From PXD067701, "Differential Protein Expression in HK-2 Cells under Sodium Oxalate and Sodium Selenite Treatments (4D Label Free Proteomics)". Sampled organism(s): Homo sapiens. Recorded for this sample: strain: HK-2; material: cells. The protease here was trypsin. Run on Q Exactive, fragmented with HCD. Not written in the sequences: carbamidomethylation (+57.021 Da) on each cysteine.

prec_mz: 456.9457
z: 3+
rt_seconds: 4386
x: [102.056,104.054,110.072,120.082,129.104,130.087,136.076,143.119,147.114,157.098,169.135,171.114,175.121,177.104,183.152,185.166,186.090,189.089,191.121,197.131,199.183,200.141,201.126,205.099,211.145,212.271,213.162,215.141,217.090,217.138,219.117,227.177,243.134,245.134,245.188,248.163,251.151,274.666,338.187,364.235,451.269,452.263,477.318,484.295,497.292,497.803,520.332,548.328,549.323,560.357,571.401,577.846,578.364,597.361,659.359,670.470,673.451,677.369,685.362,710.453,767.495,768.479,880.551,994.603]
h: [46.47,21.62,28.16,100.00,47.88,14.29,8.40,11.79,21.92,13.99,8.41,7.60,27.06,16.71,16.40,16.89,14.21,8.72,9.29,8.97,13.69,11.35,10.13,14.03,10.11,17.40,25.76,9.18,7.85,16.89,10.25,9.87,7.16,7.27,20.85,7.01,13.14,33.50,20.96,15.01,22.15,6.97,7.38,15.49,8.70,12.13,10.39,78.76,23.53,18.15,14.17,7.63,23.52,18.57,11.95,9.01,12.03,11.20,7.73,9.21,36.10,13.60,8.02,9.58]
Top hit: VGFANLGILHVTK
Match probability: 95%
Modified residues: none
Precursor error: +16.6 ppm
Intensity explained: 32%
Bonds covered: 8 of 12
Precursor neutral mass: 1367.815 Da
Termini: one end was not made by the enzyme
Marked peaks: immonium H 110.072; immonium F 120.082; a2 129.104; y1-NH3 130.087; y1 147.114; b2 157.098; y2 248.163; internal ILH 364.235; prec-NH3(3+) 451.269; y4 484.295; y9(2+) 497.803; y5 597.361; b7 659.359; y6 710.453; y8 880.551; y9 994.603